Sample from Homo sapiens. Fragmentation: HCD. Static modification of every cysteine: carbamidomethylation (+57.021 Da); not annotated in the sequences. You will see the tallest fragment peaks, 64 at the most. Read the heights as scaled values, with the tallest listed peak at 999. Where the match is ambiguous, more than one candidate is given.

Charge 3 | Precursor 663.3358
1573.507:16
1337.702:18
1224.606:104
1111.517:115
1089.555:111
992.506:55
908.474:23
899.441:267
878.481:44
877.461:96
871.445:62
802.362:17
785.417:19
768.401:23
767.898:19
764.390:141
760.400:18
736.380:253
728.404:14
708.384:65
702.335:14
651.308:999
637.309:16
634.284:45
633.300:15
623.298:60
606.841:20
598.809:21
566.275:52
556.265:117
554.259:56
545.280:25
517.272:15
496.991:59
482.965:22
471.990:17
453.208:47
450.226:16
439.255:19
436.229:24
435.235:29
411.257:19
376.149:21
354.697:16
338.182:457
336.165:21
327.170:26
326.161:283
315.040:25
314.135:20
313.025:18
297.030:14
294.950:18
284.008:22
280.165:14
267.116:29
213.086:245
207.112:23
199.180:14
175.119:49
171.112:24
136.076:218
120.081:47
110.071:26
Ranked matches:
* PTHVMGLYPDLLPTDYR 99%
Explained intensity: 84% | Cleavages seen: 14 of 16 | Residues whose order the peaks leave open: P1-H3
Assignments: 110.07 (Imm-H) | 136.08 (Imm-Y) | 171.11 (a(2)) | 175.12 (y(1)) | 213.09 (internal PD) | 314.14 (internal PTD) | 326.16 (y(5)^2) | 336.17 (b(3)) | 338.18 (y(2)) | 376.15 (internal YPD) | 435.24 (b(4)) | 439.26 (internal PDLL) | 450.23 (b(8)^2) | 453.21 (y(3)) | 545.28 (y(9)^2) | 554.26 (y(4)) | 556.27 (b(10)^2) | 566.28 (b(5)) | 623.30 (b(6)) | 633.30 (y(5)-H2O) | 634.28 (y(5)-NH3) | 651.31 (y(5)) | 708.38 (a(7)) | 736.38 (b(7)) | 764.39 (y(6)) | 768.40 (b(14)^2) | 871.45 (a(8)) | 899.44 (b(8)) | 992.51 (y(8)) | 1089.56 (y(9)) | 1111.52 (b(10)) | 1224.61 (b(11)) | 1337.70 (b(12))